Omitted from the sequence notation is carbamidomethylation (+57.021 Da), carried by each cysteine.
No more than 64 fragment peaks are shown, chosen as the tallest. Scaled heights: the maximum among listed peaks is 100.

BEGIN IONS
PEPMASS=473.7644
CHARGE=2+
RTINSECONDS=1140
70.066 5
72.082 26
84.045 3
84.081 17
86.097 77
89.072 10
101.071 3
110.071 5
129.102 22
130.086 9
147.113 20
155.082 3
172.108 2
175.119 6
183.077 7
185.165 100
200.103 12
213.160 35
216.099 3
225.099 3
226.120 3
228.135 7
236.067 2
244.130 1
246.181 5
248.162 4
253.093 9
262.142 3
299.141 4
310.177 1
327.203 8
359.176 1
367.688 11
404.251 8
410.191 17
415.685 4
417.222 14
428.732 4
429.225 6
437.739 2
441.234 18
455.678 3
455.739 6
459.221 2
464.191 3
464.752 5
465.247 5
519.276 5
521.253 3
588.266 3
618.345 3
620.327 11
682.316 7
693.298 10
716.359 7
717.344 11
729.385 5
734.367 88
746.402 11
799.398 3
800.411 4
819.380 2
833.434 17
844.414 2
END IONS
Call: LVNTDKEK, 99%
Chemical formula: C40H71N11O15; Theoretical neutral mass: 945.5131 Da; Precursor error: +1.2 ppm; Share of listed intensity explained: 71%; Protein: Protein transport protein Sec24D (SEC24D, O94855); Residues: 601-608
Labelled peaks:
- 185.165: a2
- 734.367: y6
- 86.097: imm L/I
- 213.160: b2
- 72.082: imm V
- 129.102: y1-H2O
- 147.113: y1
- 84.081: imm K-NH3
- 833.434: y7
- 417.222: y7^2
- 620.327: y5
- 367.688: y6^2
- 717.344: y6-NH3
- 130.086: y1-NH3
- 327.203: b3
- 404.251: y3
- 716.359: y6-H2O
- 519.276: y4
- 465.247: p-NH3^2
- 800.411: b7
- 216.099: internal NT
- 84.045: imm E-H2O
- 459.221: internal NTDK
- 244.130: internal DK
- 359.176: y6-NH3^2
- 310.177: b3-NH3

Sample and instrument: Organism of origin: Homo sapiens. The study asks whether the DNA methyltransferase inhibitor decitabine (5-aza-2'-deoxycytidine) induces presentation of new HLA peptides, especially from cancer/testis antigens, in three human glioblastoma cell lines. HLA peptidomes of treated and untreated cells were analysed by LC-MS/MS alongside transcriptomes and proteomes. The sample: material: glioblastoma cell line cells. Fragmentation used: HCD.